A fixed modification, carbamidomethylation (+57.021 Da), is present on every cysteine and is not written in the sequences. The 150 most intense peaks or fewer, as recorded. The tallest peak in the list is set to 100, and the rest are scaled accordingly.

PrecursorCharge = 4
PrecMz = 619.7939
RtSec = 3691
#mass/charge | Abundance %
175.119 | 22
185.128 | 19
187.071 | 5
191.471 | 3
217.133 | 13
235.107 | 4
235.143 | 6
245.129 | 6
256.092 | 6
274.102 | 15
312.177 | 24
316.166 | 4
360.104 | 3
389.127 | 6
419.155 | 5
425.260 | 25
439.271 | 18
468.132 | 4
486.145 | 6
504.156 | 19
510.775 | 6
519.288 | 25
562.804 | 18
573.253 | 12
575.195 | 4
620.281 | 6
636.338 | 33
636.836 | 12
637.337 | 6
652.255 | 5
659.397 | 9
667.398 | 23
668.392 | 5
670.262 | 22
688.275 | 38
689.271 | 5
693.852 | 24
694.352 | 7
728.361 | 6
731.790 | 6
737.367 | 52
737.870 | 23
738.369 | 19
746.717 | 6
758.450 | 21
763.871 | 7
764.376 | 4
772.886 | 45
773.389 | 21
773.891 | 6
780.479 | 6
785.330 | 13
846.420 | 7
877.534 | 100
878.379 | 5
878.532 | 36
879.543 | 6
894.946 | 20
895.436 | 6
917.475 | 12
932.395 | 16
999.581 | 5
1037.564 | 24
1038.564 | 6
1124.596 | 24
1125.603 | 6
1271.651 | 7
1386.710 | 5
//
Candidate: LASGEDDPFASDFSCPIK[GG]LHR [99%]
Mods: a diglycine remnant of ubiquitin on K18
Precursor error: -1.0 ppm
Share of listed intensity explained: 86%
Bond coverage: 16 of 20
Measured neutral mass: 2475.146 Da
Residues whose order the peaks leave open: L1-A2, S3-D6
Annotation: y1 175.119; b2 185.128; internal GE 187.071; internal PF-CO 217.133; internal FS 235.107; internal PF 245.129; internal SGE-H2O 256.092; internal SGE 274.102; y2 312.177; internal PFA 316.166; internal EDD 360.104; internal SGED 389.127; y3 425.260; y6++ 439.271; y7-NH3++ 510.775; y7++ 519.288; y8++ 562.804; b6 573.253; y9++ 636.338; y9++ isotope 636.836; y9++ 2nd isotope 637.337; y4 667.398; b7-H2O 670.262; b7 688.275; y10++ 693.852; y10++ isotope 694.352; y11-H2O++ 728.361; y11++ 737.367; y11++ isotope 737.870; y11++ 2nd isotope 738.369; y12-H2O++ 763.871; y12-H2O++ isotope 764.376; y12++ 772.886; y12++ isotope 773.389; y12++ 2nd isotope 773.891; y5 780.479; b8 785.330; y13++ 846.420; y6 877.534; y6 isotope 878.532; y6 2nd isotope 879.543; y14++ 894.946; b9 932.395; y7 1037.564; y7 isotope 1038.564; y8 1124.596; y8 isotope 1125.603; y9 1271.651; y10 1386.710

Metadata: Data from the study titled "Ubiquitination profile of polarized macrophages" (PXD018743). The sample was taken from Mus musculus. The protease here was trypsin. MS instrument: Q Exactive | fragmentation: HCD.